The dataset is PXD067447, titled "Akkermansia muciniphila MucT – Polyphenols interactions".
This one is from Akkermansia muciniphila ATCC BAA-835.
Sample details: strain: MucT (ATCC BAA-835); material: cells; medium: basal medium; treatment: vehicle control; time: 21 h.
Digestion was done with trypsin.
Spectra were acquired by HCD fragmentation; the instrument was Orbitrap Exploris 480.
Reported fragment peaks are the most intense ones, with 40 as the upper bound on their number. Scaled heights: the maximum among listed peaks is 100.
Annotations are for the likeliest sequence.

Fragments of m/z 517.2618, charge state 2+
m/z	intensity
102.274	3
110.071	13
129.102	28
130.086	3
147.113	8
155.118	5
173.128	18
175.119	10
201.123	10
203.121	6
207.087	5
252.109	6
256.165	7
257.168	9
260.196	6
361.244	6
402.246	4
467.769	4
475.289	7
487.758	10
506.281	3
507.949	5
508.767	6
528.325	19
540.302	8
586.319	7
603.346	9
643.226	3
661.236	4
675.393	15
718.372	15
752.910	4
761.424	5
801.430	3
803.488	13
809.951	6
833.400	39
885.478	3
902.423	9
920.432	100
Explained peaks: 129.102 (y1-H2O+) | 130.086 (y1-NH3+) | 147.113 (y1+) | 173.128 (a2+) | 201.123 (b2+) | 260.196 (y2+) | 361.244 (y3+) | 475.289 (y4+) | 586.319 (y5-NH3+) | 603.346 (y5+) | 718.372 (y6+) | 833.400 (y7+) | 902.423 (y8-H2O+) | 920.432 (y8+)
Matches: {"ISDDQNTLK": "confident"}
Chemical formula: C42H72N12O18; Matched intensity: 60%; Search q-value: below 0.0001; Protein match: Catalase (Amuc_2070, B2UPA8); Position in protein: 86-94; Organism: Akkermansia muciniphila; Precursor neutral mass: 1032.509 Da; Stretches of unproven order: none